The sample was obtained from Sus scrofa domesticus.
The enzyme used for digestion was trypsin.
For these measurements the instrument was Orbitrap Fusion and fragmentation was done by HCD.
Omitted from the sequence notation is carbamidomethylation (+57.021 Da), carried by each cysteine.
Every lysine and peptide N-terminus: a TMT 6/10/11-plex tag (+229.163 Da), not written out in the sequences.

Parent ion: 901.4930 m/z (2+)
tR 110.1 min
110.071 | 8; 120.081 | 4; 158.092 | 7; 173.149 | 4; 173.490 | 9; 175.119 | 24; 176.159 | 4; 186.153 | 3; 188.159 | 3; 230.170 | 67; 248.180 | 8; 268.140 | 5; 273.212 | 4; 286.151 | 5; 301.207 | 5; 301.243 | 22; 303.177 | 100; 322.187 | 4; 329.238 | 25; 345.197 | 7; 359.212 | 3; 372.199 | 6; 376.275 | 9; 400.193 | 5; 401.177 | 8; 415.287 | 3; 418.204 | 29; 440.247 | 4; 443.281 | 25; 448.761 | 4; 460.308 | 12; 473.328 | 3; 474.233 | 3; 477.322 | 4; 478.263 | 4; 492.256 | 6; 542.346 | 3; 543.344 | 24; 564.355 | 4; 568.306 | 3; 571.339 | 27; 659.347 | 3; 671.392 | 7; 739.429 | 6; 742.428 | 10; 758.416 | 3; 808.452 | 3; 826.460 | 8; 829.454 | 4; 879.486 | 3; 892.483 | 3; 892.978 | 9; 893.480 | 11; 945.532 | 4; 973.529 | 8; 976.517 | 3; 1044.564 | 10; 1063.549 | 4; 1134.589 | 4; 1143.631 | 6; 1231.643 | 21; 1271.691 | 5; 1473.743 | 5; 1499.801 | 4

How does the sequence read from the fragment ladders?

With a charge of 2+, the precursor at m/z 901.4930 amounts to 1800.971 Da as a neutral molecule.

y ladder, starting at 19.018 for water plus a proton, read from the C-terminus:
y1 175.119: +156.101 = R
y? 303.177: +128.058 = a gap consistent with Q, or A + G
y? 418.204: +115.027 = a mass that would fit D
y? 659.347: +241.143 = a gap consistent with L/I + Q
y? 758.416: +99.069 = V
y? 829.454: +71.038 = A
y? 976.517: +147.063 = F
y? 1063.549: +87.032 = S
y? 1134.589: +71.040 = A
y? 1231.643: +97.054 = P
y? 1473.743: +242.100 = a gap consistent with N + Q
Beyond the last y ion, up to the whole peptide (MH+): 328.24 = V with the terminal +229.16

The b ladder begins at 1.007 (a proton) and is read from the N-terminus:
b1 329.238: +328.231 = V with the terminal +229.16
b2 443.281: +114.043 = N
b3 571.339: +128.058 = Q
b5 739.429: +168.090 = a gap consistent with A + P
b6 826.460: +87.031 = S
b7 973.529: +147.069 = F
b8 1044.564: +71.035 = A
b9 1143.631: +99.067 = V
b10 1271.691: +128.060 = Q
b12 1499.801: +228.110 = a gap consistent with D + L/I, or E + V, or M + P
From the final b ion to the whole peptide (MH+ minus water): 284.17 = a gap consistent with Q + R

From b 1271.691, y 418.204 and the neutral mass: 113.09 = L/I

Sequence with mass gaps: VNQPASFAVQL<gap 115.027><gap 128.058>R. Any L could be I.

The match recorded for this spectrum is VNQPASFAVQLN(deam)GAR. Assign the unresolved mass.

115.027 = N(deam) (calculated 115.027)
128.058 = GA (calculated 128.059)
Its calculated mass is 1800.969 Da, and the precursor gives 1800.971.

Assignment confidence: 99%
Peaks accounted for: 120.081 [F immonium] | 158.092 [y1-NH3] | 175.119 [y1] | 230.170 [tag ion] | 286.151 [y3-NH3] | 301.243 [a1] | 303.177 [y3] | 329.238 [b1] | 400.193 [y4-H2O] | 401.177 [y4-NH3] | 415.287 [a2] | 418.204 [y4] | 443.281 [b2] | 474.233 [int(PASFA)] | 543.344 [a3] | 571.339 [b3] | 659.347 [y6] | 739.429 [b5] | 758.416 [y7] | 808.452 [b6-H2O] | 826.460 [b6] | 829.454 [y8] | 892.483 [p-H2O(2+)] | 892.978 [p-NH3(2+)] | 893.480 [p-NH3(2+) 13C] | 945.532 [a7] | 973.529 [b7] | 976.517 [y9] | 1044.564 [b8] | 1063.549 [y10] | 1134.589 [y11] | 1143.631 [b9] | 1231.643 [y12] | 1271.691 [b10] | 1473.743 [y14] | 1499.801 [b12]